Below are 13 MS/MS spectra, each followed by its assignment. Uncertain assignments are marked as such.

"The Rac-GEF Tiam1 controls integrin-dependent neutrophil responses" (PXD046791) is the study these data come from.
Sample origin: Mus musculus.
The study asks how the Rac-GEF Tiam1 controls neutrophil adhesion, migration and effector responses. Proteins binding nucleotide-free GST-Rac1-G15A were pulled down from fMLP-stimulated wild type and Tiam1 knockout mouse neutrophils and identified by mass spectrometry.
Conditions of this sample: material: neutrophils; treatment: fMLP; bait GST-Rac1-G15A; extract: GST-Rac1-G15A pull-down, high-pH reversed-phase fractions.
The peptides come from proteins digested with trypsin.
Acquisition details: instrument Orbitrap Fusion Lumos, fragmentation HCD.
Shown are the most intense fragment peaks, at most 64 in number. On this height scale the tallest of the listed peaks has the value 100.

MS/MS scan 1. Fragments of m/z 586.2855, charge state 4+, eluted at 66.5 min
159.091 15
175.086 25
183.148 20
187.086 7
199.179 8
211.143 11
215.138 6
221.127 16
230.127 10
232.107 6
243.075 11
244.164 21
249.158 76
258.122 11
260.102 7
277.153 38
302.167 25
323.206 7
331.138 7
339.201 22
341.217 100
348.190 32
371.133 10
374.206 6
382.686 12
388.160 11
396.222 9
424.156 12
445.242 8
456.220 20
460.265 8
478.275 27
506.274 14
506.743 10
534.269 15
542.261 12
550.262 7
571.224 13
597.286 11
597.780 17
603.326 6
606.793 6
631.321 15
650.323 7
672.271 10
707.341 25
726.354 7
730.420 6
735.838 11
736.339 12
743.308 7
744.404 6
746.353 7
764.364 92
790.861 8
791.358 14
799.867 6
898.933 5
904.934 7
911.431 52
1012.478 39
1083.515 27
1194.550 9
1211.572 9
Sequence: YIAWPLQGW(ox)QATFGGGDHPPK
Match confidence: 75%
Matched peaks:
| m/z | ion |
|---|---|
| 159.091 | W immonium |
| 183.148 | internal PL-CO |
| 211.143 | internal PL |
| 230.127 | internal AW-CO |
| 232.107 | internal GW(ox)-CO |
| 244.164 | y2 |
| 249.158 | a2 |
| 258.122 | internal AW |
| 260.102 | internal GW(ox) |
| 277.153 | b2 |
| 323.206 | y3-H2O |
| 331.138 | internal W(ox)Q |
| 339.201 | internal PLQ |
| 341.217 | y3 |
| 348.190 | b3 |
| 382.686 | y8++ |
| 388.160 | internal QGW(ox) |
| 396.222 | internal PLQG |
| 456.220 | y9++ |
| 460.265 | y4-H2O |
| 478.275 | y4 |
| 506.274 | a4 |
| 506.743 | y10++ |
| 534.269 | b4 |
| 542.261 | y11++ |
| 597.286 | y12-H2O++ |
| 597.780 | y12-NH3++ |
| 603.326 | a5 |
| 631.321 | b5 |
| 650.323 | y6 |
| 707.341 | y7 |
| 726.354 | internal PLQGW(ox)Q |
| 735.838 | y14++ |
| 736.339 | y14++ isotope |
| 744.404 | b6 |
| 746.353 | y8-H2O |
| 764.364 | y8 |
| 790.861 | y15-H2O++ |
| 791.358 | y15-NH3++ |
| 799.867 | y15++ |
| 904.934 | y17++ |
| 911.431 | y9 |
| 1012.478 | y10 |
| 1083.515 | y11 |
| 1194.550 | y12-NH3 |
| 1211.572 | y12 |

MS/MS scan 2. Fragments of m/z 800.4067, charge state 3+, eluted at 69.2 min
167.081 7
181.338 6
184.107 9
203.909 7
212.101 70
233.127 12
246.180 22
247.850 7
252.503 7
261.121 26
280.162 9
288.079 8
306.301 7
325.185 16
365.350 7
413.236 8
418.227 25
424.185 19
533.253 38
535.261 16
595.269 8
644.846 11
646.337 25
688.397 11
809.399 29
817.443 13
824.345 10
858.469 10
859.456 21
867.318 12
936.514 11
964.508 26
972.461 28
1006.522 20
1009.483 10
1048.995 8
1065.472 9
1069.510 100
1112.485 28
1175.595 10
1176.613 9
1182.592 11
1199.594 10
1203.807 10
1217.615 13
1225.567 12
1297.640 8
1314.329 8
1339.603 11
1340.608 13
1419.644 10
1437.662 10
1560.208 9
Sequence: no peptide assigned

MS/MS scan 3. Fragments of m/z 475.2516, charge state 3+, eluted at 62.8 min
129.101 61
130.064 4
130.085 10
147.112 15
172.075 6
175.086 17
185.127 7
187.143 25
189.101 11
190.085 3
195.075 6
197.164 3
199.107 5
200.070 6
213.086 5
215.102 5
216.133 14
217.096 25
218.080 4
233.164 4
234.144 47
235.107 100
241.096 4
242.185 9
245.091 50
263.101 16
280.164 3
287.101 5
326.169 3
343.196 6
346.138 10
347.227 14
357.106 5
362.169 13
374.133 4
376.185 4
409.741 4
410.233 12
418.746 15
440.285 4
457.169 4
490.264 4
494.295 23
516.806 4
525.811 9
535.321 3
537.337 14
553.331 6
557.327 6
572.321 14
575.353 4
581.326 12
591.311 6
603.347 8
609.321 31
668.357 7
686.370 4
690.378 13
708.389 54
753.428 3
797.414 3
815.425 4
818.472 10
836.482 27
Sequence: DFE(-h2o)TLKVDFLSK
Match confidence: 50%
Could also be: DFET(-h2o)LKVDFLSK, 35%; D(-h2o)FETLKVDFLSK, 5%
Matched peaks, assuming the first:
| m/z | ion |
|---|---|
| 129.101 | y1-H2O |
| 130.085 | y1-NH3 |
| 147.112 | y1 |
| 195.075 | internal E(-h2o)T-H2O |
| 213.086 | internal E(-h2o)T |
| 215.102 | internal VD |
| 216.133 | y2-H2O |
| 234.144 | y2 |
| 235.107 | a2 |
| 242.185 | internal LK |
| 245.091 | b2-H2O |
| 263.101 | b2 |
| 326.169 | internal E(-h2o)TL |
| 343.196 | internal KVD |
| 346.138 | a3 |
| 347.227 | y3 |
| 362.169 | internal VDF |
| 374.133 | b3 |
| 376.185 | internal DFL |
| 409.741 | y7-H2O++ |
| 410.233 | y7-NH3++ |
| 418.746 | y7++ |
| 457.169 | b4-H2O |
| 490.264 | internal KVDF |
| 494.295 | y4 |
| 516.806 | y9-H2O++ |
| 525.811 | y9++ |
| 572.321 | y10-H2O++ |
| 581.326 | y10++ |
| 591.311 | y5-H2O |
| 609.321 | y5 |
| 690.378 | y6-H2O |
| 708.389 | y6 |
| 797.414 | b7-H2O |
| 815.425 | b7 |
| 818.472 | y7-H2O |
| 836.482 | y7 |

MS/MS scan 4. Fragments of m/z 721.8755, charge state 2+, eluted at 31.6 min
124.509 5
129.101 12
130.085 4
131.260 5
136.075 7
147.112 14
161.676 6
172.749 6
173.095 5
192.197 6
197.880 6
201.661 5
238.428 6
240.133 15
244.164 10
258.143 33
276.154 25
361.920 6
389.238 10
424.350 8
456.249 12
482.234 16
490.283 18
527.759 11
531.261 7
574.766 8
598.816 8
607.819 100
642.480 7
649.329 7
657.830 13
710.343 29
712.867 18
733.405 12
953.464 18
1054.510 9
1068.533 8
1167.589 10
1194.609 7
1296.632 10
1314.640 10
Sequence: LDLRDD(-h2o)KDTIEK
Match confidence: 45%
Could also be: LDLRD(-h2o)DKDTIEK, 45%
Matched peaks, assuming the first:
| m/z | ion |
|---|---|
| 129.101 | y1-H2O |
| 130.085 | y1-NH3 |
| 147.112 | y1 |
| 258.143 | y2-H2O |
| 276.154 | y2 |
| 389.238 | y3 |
| 482.234 | internal LRDD(-h2o) |
| 490.283 | y4 |
| 527.759 | b9++ |
| 598.816 | y10-H2O++ |
| 607.819 | y10++ |
| 710.343 | b6 |
| 712.867 | p-H2O++ |
| 733.405 | y6 |
| 953.464 | b8 |
| 1054.510 | b9 |
| 1167.589 | b10 |
| 1296.632 | b11 |

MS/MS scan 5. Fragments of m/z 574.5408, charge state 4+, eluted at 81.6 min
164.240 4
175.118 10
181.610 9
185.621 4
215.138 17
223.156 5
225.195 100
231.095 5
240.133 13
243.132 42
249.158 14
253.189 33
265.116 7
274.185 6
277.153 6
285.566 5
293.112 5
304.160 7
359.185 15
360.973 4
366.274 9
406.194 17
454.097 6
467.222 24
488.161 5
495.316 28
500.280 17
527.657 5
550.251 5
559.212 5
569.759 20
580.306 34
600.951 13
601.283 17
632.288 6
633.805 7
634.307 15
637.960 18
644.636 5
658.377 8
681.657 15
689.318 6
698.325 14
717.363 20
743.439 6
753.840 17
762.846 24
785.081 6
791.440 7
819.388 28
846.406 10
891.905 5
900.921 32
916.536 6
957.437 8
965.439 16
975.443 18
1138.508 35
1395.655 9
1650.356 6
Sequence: (+26)-LLLEYLEEKYEEHLYER
Match confidence: 80%
Matched peaks:
| m/z | ion |
|---|---|
| 175.118 | y1 |
| 215.138 | internal LE-CO |
| 225.195 | a2 |
| 243.132 | internal LE |
| 249.158 | internal YL-CO |
| 253.189 | b2 |
| 265.116 | internal EY-CO |
| 277.153 | internal YL |
| 293.112 | internal EY |
| 304.160 | y2 |
| 359.185 | y5++ |
| 366.274 | b3 |
| 406.194 | internal LEY |
| 467.222 | y3 |
| 495.316 | b4 |
| 550.251 | internal EEKY |
| 559.212 | internal YEEH |
| 569.759 | y8++ |
| 580.306 | y4 |
| 600.951 | y13+++ |
| 601.283 | y13+++ isotope |
| 633.805 | y9++ |
| 658.377 | b5 |
| 681.657 | y15+++ |
| 689.318 | y10-H2O++ |
| 698.325 | y10++ |
| 717.363 | y5 |
| 753.840 | y11-H2O++ |
| 762.846 | y11++ |
| 819.388 | y12++ |
| 846.406 | y6 |
| 900.921 | y13++ |
| 957.437 | y7-H2O |
| 965.439 | y14++ |
| 975.443 | y7 |
| 1138.508 | y8 |
| 1395.655 | y10 |

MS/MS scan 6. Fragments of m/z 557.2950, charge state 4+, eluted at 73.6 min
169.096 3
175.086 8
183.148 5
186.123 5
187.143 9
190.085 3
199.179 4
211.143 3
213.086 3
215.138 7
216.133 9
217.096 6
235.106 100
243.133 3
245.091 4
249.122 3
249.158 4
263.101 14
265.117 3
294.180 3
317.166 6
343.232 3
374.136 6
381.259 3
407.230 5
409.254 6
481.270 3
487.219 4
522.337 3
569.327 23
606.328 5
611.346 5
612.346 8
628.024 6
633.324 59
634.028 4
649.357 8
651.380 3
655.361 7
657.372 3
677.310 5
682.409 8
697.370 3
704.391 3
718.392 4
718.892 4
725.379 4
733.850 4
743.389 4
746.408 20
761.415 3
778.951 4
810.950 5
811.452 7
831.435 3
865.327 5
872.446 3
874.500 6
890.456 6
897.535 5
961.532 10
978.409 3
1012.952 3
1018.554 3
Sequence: DFETLK(cam)VDFLSKLPEM(ox)LK
Match confidence: 75%
Matched peaks:
| m/z | ion |
|---|---|
| 183.148 | internal LP-CO |
| 187.143 | internal TL-CO |
| 211.143 | internal LP |
| 215.138 | internal TL |
| 216.133 | internal SK |
| 235.106 | a2 |
| 245.091 | b2-H2O |
| 263.101 | b2 |
| 317.166 | y5++ |
| 343.232 | y3-CH4SO |
| 374.136 | b3-H2O |
| 407.230 | y3 |
| 481.270 | y8++ |
| 487.219 | internal LPEM(ox) |
| 569.327 | y5-CH4SO |
| 611.346 | y10++ |
| 612.346 | y15+++ |
| 633.324 | y5 |
| 655.361 | y16+++ |
| 682.409 | y6-CH4SO |
| 718.392 | y12++ |
| 718.892 | y12++ isotope |
| 746.408 | y6 |
| 778.951 | y13-CH4SO++ |
| 810.950 | y13++ |
| 811.452 | y13++ isotope |
| 872.446 | b7-H2O |
| 874.500 | y7 |
| 890.456 | b7 |
| 897.535 | y8-CH4SO |
| 961.532 | y8 |

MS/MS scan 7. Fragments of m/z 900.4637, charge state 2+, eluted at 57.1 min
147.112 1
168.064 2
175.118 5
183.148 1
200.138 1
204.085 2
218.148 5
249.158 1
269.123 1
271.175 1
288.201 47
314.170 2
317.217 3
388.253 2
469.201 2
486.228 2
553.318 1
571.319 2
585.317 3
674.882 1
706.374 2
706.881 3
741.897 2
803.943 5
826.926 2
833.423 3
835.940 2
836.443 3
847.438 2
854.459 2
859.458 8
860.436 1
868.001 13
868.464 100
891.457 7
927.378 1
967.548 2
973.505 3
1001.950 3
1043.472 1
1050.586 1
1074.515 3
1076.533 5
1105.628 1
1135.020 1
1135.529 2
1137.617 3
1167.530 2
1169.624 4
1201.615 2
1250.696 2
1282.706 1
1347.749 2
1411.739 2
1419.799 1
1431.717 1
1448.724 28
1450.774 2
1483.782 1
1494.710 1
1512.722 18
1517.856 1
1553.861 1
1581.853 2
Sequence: ERAEISM(ox)LE(-h2o)GAVLDIR
Match confidence: 25%
Could also be: ERAEISM(ox)LEGAVLD(-h2o)IR, 10%
Matched peaks, assuming the first:
| m/z | ion |
|---|---|
| 175.118 | y1 |
| 269.123 | b2-NH3 |
| 271.175 | y2-NH3 |
| 288.201 | y2 |
| 314.170 | internal AEI |
| 469.201 | b4-NH3 |
| 486.228 | b4 |
| 803.943 | y15-CH4SO++ |
| 835.940 | y15++ |
| 836.443 | y15++ isotope |
| 854.459 | y8 |
| 868.464 | p-CH4SO++ |
| 891.457 | p-H2O++ |
| 967.548 | y9 |
| 1050.586 | y10-CH4SO |
| 1137.617 | y11-CH4SO |
| 1167.530 | b11-H2O |
| 1201.615 | y11 |
| 1250.696 | y12-CH4SO |
| 1448.724 | b14-CH4SO |
| 1450.774 | y14-CH4SO |
| 1494.710 | b14-H2O |
| 1512.722 | b14 |

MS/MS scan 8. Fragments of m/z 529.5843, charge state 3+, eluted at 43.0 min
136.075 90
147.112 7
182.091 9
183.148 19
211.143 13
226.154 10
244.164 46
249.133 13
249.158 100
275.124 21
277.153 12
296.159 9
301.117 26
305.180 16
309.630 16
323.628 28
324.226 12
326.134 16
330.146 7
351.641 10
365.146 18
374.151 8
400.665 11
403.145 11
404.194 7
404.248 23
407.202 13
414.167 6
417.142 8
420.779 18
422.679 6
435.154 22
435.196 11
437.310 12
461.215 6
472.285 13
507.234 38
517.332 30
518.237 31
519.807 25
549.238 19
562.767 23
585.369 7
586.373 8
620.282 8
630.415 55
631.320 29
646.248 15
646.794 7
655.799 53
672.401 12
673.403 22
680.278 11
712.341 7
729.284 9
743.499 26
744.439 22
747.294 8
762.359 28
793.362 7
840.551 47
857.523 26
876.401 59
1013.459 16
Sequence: no confident match

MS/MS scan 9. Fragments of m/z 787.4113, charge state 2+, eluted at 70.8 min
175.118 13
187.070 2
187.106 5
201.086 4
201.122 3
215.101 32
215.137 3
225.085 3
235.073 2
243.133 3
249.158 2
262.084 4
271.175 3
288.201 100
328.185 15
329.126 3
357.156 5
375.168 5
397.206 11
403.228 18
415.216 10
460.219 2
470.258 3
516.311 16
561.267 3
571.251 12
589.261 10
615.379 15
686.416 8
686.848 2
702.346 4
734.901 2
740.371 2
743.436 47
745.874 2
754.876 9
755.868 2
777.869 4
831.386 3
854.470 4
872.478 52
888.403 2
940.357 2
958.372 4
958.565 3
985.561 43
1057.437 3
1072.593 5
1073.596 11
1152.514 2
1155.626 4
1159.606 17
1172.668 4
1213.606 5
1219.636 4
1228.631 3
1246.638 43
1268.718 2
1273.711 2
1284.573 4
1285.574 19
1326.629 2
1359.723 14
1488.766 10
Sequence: AEISM(cam)LEGAVLDIR
Match confidence: 70%
Matched peaks:
| m/z | ion |
|---|---|
| 175.118 | y1 |
| 187.070 | internal EG |
| 201.086 | b2 |
| 201.122 | internal IS |
| 215.137 | internal EI-CO |
| 243.133 | internal EI |
| 271.175 | y2-NH3 |
| 288.201 | y2 |
| 328.185 | internal VLD |
| 403.228 | y3 |
| 516.311 | y4 |
| 561.267 | a5 |
| 571.251 | b5-H2O |
| 589.261 | b5 |
| 615.379 | y5 |
| 686.416 | y6 |
| 702.346 | b6 |
| 743.436 | y7 |
| 831.386 | b7 |
| 854.470 | y8-H2O |
| 872.478 | y8 |
| 888.403 | b8 |
| 985.561 | y9 |

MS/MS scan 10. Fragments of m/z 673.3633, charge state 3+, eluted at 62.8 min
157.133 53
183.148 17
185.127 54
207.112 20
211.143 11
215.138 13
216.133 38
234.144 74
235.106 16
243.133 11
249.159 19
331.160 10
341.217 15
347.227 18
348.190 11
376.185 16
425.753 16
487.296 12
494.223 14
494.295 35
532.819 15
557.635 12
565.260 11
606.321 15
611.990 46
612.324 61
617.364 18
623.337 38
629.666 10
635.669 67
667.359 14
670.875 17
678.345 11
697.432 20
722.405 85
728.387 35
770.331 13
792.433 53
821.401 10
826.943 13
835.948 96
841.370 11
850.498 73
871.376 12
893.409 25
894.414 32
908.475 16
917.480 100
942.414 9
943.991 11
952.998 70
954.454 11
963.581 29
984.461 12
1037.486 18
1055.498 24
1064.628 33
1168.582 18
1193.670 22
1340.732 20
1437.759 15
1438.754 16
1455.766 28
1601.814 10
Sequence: no confident match

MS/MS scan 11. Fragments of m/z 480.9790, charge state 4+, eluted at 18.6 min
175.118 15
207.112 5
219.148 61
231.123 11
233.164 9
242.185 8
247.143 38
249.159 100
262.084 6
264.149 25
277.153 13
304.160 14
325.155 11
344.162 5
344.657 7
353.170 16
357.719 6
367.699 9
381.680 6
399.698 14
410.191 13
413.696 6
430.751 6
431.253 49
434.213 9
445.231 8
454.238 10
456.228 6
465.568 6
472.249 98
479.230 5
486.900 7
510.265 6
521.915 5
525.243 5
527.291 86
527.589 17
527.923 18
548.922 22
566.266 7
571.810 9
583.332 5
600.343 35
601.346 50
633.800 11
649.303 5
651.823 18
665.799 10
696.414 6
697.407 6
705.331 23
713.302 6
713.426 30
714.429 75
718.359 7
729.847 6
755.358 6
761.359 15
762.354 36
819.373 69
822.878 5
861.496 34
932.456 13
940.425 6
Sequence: YIADKHNM(ox)LGGC(cam)P(ox)KER
Match confidence: 70%
Matched peaks:
| m/z | ion |
|---|---|
| 175.118 | y1 |
| 249.159 | a2 |
| 264.149 | y4-H2O++ |
| 277.153 | b2 |
| 304.160 | y2 |
| 344.162 | y5-H2O++ |
| 344.657 | y5-NH3++ |
| 353.170 | y5++ |
| 381.680 | y6++ |
| 410.191 | y7++ |
| 486.900 | y12+++ |
| 525.243 | y13+++ |
| 527.291 | y4-H2O |
| 548.922 | y14+++ |
| 633.800 | y11-CH4SO++ |
| 665.799 | y11++ |
| 705.331 | y5 |
| 729.847 | y12++ |
| 762.354 | y6 |
| 819.373 | y7 |
| 822.878 | y14++ |
| 932.456 | y8 |

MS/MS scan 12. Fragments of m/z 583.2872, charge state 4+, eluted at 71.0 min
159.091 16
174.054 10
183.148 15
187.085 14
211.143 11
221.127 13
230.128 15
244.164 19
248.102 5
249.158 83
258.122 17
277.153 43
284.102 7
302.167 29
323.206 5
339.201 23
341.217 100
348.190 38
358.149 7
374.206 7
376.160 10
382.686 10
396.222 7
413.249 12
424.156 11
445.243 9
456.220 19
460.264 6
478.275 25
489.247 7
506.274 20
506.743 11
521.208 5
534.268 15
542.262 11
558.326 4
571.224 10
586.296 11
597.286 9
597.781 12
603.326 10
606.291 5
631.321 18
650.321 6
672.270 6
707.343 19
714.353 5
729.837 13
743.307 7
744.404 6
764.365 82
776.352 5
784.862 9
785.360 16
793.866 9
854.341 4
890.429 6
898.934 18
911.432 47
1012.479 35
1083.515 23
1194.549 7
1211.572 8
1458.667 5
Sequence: YIAWPLQGW(kyn)QATFGGGDHPPK
Match confidence: 90%
PTMs: oxidation to kynurenine on W9
Monoisotopic mass: 2329.1280 Da
Matched peaks:
| m/z | ion |
|---|---|
| 159.091 | W immonium |
| 183.148 | internal PL-CO |
| 211.143 | internal PL |
| 230.128 | internal AW-CO |
| 244.164 | y2 |
| 248.102 | internal GW(kyn) |
| 249.158 | a2 |
| 258.122 | internal AW |
| 277.153 | b2 |
| 323.206 | y3-H2O |
| 339.201 | internal PLQ |
| 341.217 | y3 |
| 348.190 | b3 |
| 376.160 | internal QGW(kyn) |
| 382.686 | y8++ |
| 396.222 | internal PLQG |
| 456.220 | y9++ |
| 460.264 | y4-H2O |
| 478.275 | y4 |
| 506.274 | a4 |
| 506.743 | y10++ |
| 534.268 | b4 |
| 542.262 | y11++ |
| 586.296 | internal PLQGW(kyn) |
| 597.286 | y12-H2O++ |
| 597.781 | y12-NH3++ |
| 603.326 | a5 |
| 606.291 | y12++ |
| 631.321 | b5 |
| 650.321 | y6 |
| 707.343 | y7 |
| 714.353 | internal PLQGW(kyn)Q |
| 729.837 | y14++ |
| 744.404 | b6 |
| 764.365 | y8 |
| 784.862 | y15-H2O++ |
| 785.360 | y15-NH3++ |
| 793.866 | y15++ |
| 890.429 | y17-NH3++ |
| 898.934 | y17++ |
| 911.432 | y9 |
| 1012.479 | y10 |
| 1083.515 | y11 |
| 1194.549 | y12-NH3 |
| 1211.572 | y12 |
| 1458.667 | y14 |

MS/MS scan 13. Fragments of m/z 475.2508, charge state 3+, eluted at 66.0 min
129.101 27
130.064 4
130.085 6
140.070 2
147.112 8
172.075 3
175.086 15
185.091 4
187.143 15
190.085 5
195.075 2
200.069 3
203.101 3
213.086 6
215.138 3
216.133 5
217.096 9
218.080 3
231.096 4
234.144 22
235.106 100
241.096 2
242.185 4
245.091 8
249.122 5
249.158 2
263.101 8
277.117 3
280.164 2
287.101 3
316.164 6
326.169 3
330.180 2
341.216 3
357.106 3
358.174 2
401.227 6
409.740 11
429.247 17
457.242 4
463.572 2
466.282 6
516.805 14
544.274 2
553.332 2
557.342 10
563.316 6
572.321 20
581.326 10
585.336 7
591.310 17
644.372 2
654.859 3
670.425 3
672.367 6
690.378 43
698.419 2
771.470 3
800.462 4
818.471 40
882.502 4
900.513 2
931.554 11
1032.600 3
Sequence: DFETLKVD(-h2o)FLSK
Match confidence: 85%
PTMs: dehydration on D8
Monoisotopic mass: 1422.7395 Da
Matched peaks:
| m/z | ion |
|---|---|
| 129.101 | y1-H2O |
| 130.085 | y1-NH3 |
| 147.112 | y1 |
| 187.143 | internal TL-CO |
| 203.101 | internal ET-CO |
| 213.086 | internal ET-H2O |
| 215.138 | internal TL |
| 216.133 | y2-H2O |
| 231.096 | internal ET |
| 234.144 | y2 |
| 235.106 | a2 |
| 242.185 | internal LK |
| 245.091 | b2-H2O |
| 249.122 | internal FE-CO |
| 263.101 | b2 |
| 277.117 | internal FE |
| 358.174 | internal D(-h2o)FL |
| 401.227 | y7-NH3++ |
| 409.740 | y7++ |
| 457.242 | internal VD(-h2o)FL |
| 466.282 | y8++ |
| 516.805 | y9++ |
| 572.321 | y10-H2O++ |
| 581.326 | y10++ |
| 591.310 | y5 |
| 654.859 | y11++ |
| 672.367 | y6-H2O |
| 690.378 | y6 |
| 800.462 | y7-H2O |
| 818.471 | y7 |
| 931.554 | y8 |
| 1032.600 | y9 |